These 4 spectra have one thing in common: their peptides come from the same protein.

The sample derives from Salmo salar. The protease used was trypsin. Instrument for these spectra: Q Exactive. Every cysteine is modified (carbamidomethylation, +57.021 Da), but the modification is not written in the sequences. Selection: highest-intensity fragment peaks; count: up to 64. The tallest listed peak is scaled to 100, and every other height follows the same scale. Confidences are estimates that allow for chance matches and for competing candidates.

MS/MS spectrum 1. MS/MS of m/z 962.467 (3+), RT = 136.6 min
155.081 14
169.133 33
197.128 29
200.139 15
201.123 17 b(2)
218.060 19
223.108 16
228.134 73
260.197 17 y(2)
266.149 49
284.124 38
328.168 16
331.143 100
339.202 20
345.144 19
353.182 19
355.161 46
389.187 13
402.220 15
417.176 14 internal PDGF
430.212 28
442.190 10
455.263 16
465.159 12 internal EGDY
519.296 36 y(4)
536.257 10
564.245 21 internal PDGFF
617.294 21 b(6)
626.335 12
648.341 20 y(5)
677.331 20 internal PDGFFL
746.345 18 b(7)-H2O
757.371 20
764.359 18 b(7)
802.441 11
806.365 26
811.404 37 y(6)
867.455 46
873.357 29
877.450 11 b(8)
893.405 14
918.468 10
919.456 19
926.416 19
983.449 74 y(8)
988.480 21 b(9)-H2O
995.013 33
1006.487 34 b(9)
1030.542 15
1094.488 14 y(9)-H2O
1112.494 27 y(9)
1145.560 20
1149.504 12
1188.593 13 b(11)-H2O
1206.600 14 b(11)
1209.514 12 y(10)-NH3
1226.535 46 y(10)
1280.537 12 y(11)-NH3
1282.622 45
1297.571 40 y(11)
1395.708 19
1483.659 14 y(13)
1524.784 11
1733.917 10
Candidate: LSPDGFFLEISPVSVANEGDYECVIK 99%

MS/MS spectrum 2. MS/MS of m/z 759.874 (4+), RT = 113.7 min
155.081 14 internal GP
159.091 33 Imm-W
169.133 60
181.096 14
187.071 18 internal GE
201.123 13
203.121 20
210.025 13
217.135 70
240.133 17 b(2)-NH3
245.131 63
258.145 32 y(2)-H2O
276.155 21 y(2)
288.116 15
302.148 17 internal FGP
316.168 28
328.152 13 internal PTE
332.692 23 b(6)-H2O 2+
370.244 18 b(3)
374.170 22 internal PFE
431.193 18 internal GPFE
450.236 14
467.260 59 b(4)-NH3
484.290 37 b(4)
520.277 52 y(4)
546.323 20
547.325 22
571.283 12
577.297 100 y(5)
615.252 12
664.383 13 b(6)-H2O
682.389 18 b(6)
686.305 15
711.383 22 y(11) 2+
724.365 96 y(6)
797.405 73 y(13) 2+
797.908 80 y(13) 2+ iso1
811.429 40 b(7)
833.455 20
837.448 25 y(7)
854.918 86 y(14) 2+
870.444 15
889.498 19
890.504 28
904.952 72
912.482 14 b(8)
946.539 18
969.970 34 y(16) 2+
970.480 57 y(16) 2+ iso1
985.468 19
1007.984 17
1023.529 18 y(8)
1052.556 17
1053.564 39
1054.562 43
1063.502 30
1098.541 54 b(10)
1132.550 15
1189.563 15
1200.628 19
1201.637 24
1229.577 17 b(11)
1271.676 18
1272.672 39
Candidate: KQLNPTETGEMVDGDRLEWLFGPFEK 99%

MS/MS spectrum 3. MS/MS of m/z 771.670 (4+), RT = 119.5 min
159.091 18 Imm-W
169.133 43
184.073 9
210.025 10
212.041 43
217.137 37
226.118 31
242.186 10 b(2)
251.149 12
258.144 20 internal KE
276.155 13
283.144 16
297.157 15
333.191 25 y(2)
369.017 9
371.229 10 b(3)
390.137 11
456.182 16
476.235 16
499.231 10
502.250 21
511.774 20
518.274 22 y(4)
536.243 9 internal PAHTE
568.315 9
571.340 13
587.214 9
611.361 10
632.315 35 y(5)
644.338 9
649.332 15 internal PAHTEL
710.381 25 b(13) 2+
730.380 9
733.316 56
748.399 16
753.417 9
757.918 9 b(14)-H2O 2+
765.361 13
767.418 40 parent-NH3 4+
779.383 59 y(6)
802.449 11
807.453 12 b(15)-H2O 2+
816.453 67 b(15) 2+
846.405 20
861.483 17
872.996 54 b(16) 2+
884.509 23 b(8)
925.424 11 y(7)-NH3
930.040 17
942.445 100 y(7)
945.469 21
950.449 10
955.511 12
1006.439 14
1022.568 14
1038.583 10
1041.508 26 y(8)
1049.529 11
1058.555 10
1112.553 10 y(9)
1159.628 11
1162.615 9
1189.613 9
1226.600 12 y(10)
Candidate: IKELVDSVPAHTELVLLNAVYFNGQWK 99%

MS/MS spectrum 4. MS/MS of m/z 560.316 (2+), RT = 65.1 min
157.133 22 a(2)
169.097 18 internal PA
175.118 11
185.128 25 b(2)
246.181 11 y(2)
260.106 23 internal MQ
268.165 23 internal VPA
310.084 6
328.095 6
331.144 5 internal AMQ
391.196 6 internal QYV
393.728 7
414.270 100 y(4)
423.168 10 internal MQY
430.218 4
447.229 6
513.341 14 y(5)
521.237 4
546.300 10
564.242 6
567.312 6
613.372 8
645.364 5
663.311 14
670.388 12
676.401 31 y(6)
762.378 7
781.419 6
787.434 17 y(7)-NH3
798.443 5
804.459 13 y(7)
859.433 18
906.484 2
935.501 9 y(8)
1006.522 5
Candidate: LAMQYVPAVK 99%

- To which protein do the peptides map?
  Plasma protease C1 inhibitor (LOC106602690, A0A1S3RGH0).

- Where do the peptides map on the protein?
  LSPDGFFLEISPVSVANEGDYECVIK (72-97), KQLNPTETGEMVDGDRLEWLFGPFEK (156-181), IKELVDSVPAHTELVLLNAVYFNGQWK (386-412), LAMQYVPAVK (444-453).

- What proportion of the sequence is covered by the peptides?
  A total of 89 of 611 residues (15%).